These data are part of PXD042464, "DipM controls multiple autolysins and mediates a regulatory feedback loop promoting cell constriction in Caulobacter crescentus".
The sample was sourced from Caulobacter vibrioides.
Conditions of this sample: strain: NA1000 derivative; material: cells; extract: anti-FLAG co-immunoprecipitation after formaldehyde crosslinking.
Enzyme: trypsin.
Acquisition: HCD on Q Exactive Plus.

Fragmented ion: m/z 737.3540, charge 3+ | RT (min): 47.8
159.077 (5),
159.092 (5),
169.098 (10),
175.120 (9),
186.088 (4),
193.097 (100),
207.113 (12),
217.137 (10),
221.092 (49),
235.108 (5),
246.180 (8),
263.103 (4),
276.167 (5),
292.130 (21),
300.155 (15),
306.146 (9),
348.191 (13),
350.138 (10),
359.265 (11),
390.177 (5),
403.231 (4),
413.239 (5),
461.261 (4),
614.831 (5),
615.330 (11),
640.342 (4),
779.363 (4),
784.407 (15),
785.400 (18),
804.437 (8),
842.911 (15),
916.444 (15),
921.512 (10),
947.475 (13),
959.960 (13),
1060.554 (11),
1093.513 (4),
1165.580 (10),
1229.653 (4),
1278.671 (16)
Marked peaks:
mz,ion
246.180,y2+
359.265,y3+
921.512,y8+
461.261,y8++
1165.580,y10+
1278.671,y11+
785.400,y13++
842.911,y14++
916.444,y15++
959.960,y16++
221.092,b2+
292.130,b3+
193.097,a2+
159.077,int AS
207.113,int YA-CO
235.108,int YA
263.103,int FD
306.146,int ASF
Possible identities:
* GYASFDYQLEDYRAGDLVK [firm]
Monoisotopic mass: 2209.0328 Da; Precursor mass error: +3.3 ppm; Bond coverage: 10 of 18; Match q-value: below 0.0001; Source protein: Elongation factor 4 (lepA, B8H2Z7)